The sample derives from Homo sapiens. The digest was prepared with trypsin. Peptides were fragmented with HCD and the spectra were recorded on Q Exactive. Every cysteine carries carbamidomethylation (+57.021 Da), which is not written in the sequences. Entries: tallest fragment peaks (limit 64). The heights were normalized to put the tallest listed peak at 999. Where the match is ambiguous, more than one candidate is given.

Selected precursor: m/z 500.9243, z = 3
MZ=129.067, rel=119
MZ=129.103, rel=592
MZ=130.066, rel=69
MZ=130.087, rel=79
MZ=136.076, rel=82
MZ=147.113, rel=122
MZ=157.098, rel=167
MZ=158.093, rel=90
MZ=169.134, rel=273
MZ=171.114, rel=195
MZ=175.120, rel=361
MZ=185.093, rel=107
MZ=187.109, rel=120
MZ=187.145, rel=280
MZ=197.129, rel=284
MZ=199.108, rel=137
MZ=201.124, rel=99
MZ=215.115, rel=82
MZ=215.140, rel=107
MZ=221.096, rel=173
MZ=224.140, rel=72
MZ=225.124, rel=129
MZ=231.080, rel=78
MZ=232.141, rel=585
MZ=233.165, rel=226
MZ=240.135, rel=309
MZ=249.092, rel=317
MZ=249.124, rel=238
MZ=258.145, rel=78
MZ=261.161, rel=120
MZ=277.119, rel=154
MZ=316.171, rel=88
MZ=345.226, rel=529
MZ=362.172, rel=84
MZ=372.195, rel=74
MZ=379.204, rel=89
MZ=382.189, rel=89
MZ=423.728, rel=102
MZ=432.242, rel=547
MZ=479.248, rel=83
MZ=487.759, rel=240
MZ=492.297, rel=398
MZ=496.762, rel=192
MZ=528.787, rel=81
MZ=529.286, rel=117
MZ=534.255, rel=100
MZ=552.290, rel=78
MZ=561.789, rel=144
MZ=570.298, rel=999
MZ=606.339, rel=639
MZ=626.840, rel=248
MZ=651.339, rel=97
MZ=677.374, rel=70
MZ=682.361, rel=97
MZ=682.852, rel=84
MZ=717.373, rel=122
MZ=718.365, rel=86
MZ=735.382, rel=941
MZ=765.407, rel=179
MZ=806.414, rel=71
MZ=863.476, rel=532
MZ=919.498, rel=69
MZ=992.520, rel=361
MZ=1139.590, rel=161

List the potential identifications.
M[Oxidation]TIFEKENFIGR 0.99

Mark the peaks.
158.093 y(1)-NH3; 171.114 IG internal; 175.120 y(1); 185.093 b(2)-CH4SO; 187.145 TI-CO internal; 197.129 TI-H2O internal; 215.115 y(2)-NH3; 215.140 TI internal; 221.096 a(2); 231.080 b(2)-H2O; 232.141 y(2); 233.165 IF-CO internal; 240.135 EK-H2O internal; 249.092 b(2); 249.124 FE-CO internal; 258.145 EK internal; 261.161 IF internal; 277.119 FE internal; 345.226 y(3); 362.172 b(3); 423.728 y(7)-NH3^2+; 432.242 y(7)^2+; 487.759 y(8)-H2O^2+; 492.297 y(4); 496.762 y(8)^2+; 534.255 FEKE internal; 561.789 y(9)-NH3^2+; 570.298 y(9)^2+; 606.339 y(5); 626.840 y(10)^2+; 717.373 y(6)-H2O; 735.382 y(6); 863.476 y(7); 992.520 y(8); 1139.590 y(9)

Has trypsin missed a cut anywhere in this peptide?
missed=1; after K6.